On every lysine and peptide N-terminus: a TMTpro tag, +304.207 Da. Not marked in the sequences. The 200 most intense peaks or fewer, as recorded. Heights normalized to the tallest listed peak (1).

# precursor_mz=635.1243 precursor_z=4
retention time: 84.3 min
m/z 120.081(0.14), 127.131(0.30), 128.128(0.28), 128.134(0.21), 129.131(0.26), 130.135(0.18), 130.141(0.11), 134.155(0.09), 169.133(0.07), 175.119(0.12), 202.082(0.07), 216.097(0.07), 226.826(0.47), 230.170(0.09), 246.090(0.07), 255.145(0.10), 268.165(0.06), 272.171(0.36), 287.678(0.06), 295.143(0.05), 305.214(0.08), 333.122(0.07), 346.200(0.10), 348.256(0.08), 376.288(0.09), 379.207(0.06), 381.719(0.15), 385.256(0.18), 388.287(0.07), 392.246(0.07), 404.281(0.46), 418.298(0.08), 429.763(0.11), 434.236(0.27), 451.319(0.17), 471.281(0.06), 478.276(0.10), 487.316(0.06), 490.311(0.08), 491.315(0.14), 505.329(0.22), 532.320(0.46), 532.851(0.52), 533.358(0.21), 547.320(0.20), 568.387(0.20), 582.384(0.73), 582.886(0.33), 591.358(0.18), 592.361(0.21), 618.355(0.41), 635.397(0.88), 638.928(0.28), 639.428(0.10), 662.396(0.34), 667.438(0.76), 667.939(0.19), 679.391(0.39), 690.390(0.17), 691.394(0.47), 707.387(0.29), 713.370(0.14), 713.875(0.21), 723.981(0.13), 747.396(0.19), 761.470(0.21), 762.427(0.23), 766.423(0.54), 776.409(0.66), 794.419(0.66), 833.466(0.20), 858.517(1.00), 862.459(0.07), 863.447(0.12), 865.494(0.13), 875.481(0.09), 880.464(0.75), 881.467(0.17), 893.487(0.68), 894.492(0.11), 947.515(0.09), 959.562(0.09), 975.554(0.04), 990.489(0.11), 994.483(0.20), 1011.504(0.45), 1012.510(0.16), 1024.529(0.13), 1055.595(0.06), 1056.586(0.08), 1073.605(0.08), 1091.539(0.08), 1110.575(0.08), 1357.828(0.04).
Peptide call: LVDKVIGITNEEAISTAR
Posterior probability: 0.99
Close rivals: none found
Mods: only the fixed ones | Molecular formula: C99[13C]14H195N25[15N]4O35 | Explained intensity: 28% | Bond coverage: 12 of 17 | Neutral mass: 2536.468 Da | Stretches of unproven order: V2-K4, N10-E11, S15-A17
Fragment matches:
667.44  b7++
582.38  b5++
532.85  b4++
618.36  y6
582.89  b5++ isotope
127.13  reporter
638.93  b6++
128.13  reporter
434.24  y4
129.13  reporter
128.13  reporter
547.32  y5
667.94  b7++ isotope
747.40  y7
130.14  reporter
723.98  b8++
175.12  y1
130.14  reporter
990.49  y9
639.43  b6++ isotope
134.16  reporter
418.30  b1
305.21  cleaved tag
1091.54  y10
Probably co-isolated: SVAEAANTPVALVFGR [z=3] - y3 379.21, y4 478.28, b2 491.32, y5 591.36, y6 662.40, b4 691.39, y7 761.47, b5 762.43, b6 833.47, y8 858.52, b7 947.52, y9 959.56, y10 1073.61

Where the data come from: Protein digestion was performed with trypsin. The experiment used Orbitrap Fusion Lumos as its mass spectrometer.